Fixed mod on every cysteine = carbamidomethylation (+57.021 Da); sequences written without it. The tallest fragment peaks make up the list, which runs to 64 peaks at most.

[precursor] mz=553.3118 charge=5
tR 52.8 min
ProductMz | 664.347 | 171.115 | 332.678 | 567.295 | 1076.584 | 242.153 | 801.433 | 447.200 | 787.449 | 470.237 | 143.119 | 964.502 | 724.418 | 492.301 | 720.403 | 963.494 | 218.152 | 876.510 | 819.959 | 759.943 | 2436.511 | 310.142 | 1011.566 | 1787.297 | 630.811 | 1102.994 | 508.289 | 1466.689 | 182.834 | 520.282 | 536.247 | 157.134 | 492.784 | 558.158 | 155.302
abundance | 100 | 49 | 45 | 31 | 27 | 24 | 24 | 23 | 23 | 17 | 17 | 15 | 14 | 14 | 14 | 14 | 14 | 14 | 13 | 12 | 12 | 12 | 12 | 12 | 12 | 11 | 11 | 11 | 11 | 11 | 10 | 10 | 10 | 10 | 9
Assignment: LGALLHPPDPIVINHVIAVEPPHDAK, probability 0.90
Modifications: none; Molecular formula: C128H204N34O34; Share of listed intensity explained: 66%; Cleavages seen: 10 of 25; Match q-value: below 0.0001; From protein: Brahma-associated protein of 60 kDa isoform X1 (LOC113508807, A0A7E5X4V9); Measured neutral mass: 2761.523 Da; Residues the ladder does not order: L1-G2, L4-P10, V12-V16, A18-E20, H23-D24, A25-K26
Explained peaks:
664.347  y6
171.115  b2
332.678  y6(2+)
567.295  y5
1076.584  y10
242.153  b3
447.200  internal HPPD
470.237  y4
143.119  a2
964.502  y9+i
963.494  y9
218.152  y2
876.510  y16(2+)
819.959  y15(2+)
310.142  internal PPD
1011.566  b10
520.282  internal PPDPI

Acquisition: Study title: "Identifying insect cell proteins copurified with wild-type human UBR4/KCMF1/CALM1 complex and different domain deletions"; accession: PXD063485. Species of origin: Trichoplusia ni. Conditions of this sample: strain: High Five cells; material: purified recombinant human UBR4/KCMF1/CALM1 complex with copurified insect proteins; extract: HisTrap affinity and size-exclusion purification. The peptides come from proteins digested with trypsin. Mass spectrometer: Orbitrap Exploris 480. Fragmentation method: HCD.